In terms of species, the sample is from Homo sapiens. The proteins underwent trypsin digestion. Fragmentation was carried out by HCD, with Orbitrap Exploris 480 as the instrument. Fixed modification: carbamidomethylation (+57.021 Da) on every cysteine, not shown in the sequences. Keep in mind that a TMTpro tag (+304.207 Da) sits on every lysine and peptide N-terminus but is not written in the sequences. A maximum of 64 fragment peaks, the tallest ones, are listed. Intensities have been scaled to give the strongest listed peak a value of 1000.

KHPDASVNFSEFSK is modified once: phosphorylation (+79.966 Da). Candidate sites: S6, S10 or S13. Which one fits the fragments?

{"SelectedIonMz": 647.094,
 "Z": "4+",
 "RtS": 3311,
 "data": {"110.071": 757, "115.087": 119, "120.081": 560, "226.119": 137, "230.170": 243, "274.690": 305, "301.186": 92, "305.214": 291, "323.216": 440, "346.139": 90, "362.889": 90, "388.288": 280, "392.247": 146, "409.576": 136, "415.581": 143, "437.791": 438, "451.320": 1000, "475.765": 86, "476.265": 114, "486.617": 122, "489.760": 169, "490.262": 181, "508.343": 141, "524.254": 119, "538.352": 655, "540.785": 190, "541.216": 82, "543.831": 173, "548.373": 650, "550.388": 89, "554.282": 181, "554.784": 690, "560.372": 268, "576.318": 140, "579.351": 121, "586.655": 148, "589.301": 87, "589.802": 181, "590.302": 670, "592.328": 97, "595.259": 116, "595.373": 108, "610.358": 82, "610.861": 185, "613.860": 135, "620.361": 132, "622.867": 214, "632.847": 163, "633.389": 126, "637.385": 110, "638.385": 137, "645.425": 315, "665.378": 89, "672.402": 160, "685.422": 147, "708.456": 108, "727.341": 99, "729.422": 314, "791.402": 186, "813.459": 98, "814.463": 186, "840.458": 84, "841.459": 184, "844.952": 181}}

Modified at S10: KHPDASVNFS[Phospho]EFSK. Localization to S10 is in line with y2 at 538.352, y3 at 685.422 and y4 at 814.463; localization to S13 is not. b6(2+) at 622.867, b7(2+) at 672.402 and b8(2+) at 729.422 can be explained by S10 but not by S6.

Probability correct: 0.99
Peak annotations:
* 110.071 = immonium H
* 120.081 = immonium F
* 305.214 = whole tag
* 362.889 = b4(3+)
* 415.581 = b6(3+)
* 437.791 = b2(2+)
* 451.320 = y1
* 486.617 = b8(3+)
* 538.352 = y2
* 543.831 = b4(2+)
* 579.351 = b5(2+)
* 613.860 = b6-18(2+)
* 622.867 = b6(2+)
* 672.402 = b7(2+)
* 685.422 = y3
* 729.422 = b8(2+)
* 814.463 = y4